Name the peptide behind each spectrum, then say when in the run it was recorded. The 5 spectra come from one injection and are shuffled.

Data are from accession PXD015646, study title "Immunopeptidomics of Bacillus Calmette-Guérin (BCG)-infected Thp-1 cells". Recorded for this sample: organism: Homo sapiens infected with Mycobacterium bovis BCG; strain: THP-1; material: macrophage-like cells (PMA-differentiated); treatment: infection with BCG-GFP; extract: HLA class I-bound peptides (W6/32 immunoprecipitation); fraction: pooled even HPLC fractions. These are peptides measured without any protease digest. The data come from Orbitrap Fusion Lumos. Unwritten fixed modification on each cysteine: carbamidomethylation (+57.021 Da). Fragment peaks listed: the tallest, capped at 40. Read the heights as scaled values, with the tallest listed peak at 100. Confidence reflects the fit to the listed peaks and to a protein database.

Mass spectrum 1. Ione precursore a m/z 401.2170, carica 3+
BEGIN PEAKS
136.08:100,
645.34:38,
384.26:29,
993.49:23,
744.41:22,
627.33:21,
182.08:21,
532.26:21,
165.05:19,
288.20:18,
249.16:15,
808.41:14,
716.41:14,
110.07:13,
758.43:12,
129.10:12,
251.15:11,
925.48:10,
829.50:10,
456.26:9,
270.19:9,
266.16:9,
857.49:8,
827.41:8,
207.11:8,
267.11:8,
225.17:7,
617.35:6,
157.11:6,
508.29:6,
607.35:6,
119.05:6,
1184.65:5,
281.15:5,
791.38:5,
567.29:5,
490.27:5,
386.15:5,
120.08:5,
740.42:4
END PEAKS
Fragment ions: 110.07 (immonium H), 136.08 (immonium Y), 182.08 (y_1), 249.16 (a_2), 281.15 (y_2), 508.29 (int. EHKI), 532.26 (int. HEHK), 791.38 (b_6-NH3), 808.41 (b_6), 925.48 (y_7)
Best candidate: YLHEHKIVY
ID confidence: 0.99
Elution time: 33.0 minutes

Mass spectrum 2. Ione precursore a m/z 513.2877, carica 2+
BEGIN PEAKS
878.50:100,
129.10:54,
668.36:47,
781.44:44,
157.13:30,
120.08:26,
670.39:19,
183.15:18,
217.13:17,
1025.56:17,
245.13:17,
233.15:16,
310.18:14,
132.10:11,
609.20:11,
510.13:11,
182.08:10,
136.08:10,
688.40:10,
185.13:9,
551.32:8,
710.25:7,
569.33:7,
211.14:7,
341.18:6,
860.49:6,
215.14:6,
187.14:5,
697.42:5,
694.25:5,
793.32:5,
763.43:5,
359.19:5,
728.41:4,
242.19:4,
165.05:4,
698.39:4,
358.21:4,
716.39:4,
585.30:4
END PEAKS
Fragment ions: 120.08 (immonium F), 136.08 (immonium Y), 182.08 (y_1), 183.15 (int. PI-CO), 211.14 (int. PI), 217.13 (a_2), 242.19 (int. LK), 245.13 (b_2), 310.18 (y_2), 358.21 (b_3), 359.19 (int. IGTS), 569.33 (int. PIGTSL), 668.36 (y_6), 688.40 (a_7), 698.39 (b_7-H2O), 716.39 (b_7), 763.43 (y_7-H2O), 781.44 (y_7), 860.49 (y_8-H2O), 878.50 (y_8), 1025.56 (prec)
Best candidate: FPIGTSLKY
ID confidence: 0.99
Elution time: 61.3 minutes

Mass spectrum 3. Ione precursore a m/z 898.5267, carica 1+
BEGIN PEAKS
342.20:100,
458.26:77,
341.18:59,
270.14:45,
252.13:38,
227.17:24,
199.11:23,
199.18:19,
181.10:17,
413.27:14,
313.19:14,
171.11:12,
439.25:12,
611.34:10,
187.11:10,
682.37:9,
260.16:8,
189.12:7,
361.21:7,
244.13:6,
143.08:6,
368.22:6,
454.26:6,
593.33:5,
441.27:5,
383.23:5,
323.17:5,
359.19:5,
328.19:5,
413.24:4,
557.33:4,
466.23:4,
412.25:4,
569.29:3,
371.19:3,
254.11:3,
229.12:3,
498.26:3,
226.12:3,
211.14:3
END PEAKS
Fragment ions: 143.08 (int. AA), 171.11 (y_2-H2O), 181.10 (int. PT-H2O), 189.12 (y_2), 199.11 (int. PT), 199.18 (a_2), 226.12 (int. TAA-H2O), 227.17 (b_2), 229.12 (int. LD), 244.13 (int. TAA), 252.13 (int. PTA-H2O), 260.16 (y_3), 270.14 (int. PTA), 328.19 (int. LDV), 341.18 (int. PTAA), 342.20 (b_3), 361.21 (y_4), 413.27 (a_4), 441.27 (b_4), 458.26 (y_5), 557.33 (y_6)
Best candidate: LLDVPTAAV
ID confidence: 0.99
Elution time: 76.4 minutes

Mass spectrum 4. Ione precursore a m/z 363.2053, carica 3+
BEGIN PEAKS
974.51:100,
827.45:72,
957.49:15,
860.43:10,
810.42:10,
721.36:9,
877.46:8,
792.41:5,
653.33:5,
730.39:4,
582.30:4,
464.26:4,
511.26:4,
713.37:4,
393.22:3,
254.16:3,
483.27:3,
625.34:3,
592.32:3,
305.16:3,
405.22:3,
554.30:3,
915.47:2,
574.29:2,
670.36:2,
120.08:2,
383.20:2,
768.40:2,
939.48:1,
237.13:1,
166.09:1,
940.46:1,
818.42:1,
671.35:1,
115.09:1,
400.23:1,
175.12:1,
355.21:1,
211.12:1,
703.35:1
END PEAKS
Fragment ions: 120.08 (immonium F), 166.09 (y_1), 175.12 (b_3-H2O++), 254.16 (int. PR), 305.16 (y_2-NH3), 383.20 (int. PRE), 393.22 (y_3), 464.26 (y_4), 511.26 (int. PREQ), 582.30 (int. PREQA), 592.32 (y_5), 653.33 (int. PREQAA), 703.35 (y_6-H2O), 721.36 (y_6), 860.43 (y_7-NH3), 877.46 (y_7), 957.49 (y_8-NH3), 974.51 (y_8)
Best candidate: LPREQAARF
ID confidence: 0.99
Elution time: 33.7 minutes

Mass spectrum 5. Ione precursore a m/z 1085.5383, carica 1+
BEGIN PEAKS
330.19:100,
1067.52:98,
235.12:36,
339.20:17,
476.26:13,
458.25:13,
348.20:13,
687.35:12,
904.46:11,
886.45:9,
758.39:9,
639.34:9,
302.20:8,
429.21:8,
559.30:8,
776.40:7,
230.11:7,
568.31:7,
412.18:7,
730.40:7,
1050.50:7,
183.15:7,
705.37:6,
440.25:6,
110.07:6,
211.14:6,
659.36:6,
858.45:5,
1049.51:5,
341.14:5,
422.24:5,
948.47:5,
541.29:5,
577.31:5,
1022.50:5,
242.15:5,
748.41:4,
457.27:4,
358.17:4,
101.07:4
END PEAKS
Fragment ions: 101.07 (immonium Q), 110.07 (immonium H), 183.15 (int. PI-CO), 211.14 (int. PI), 230.11 (int. QT), 235.12 (b_2), 242.15 (int. IQ), 339.20 (int. PIQ), 348.20 (b_3), 358.17 (int. QTQ), 429.21 (int. QTQA), 440.25 (int. PIQT), 458.25 (b_4-H2O), 476.26 (b_4), 559.30 (b_5-H2O), 568.31 (int. PIQTQ), 577.31 (b_5), 639.34 (int. PIQTQA), 687.35 (b_6-H2O), 705.37 (b_6), 748.41 (a_7), 758.39 (b_7-H2O), 776.40 (b_7), 886.45 (b_8-H2O), 904.46 (b_8), 948.47 (y_8), 1067.52 (prec-H2O)
Best candidate: HPIQTQAQY
ID confidence: 0.99
Elution time: 32.6 minutes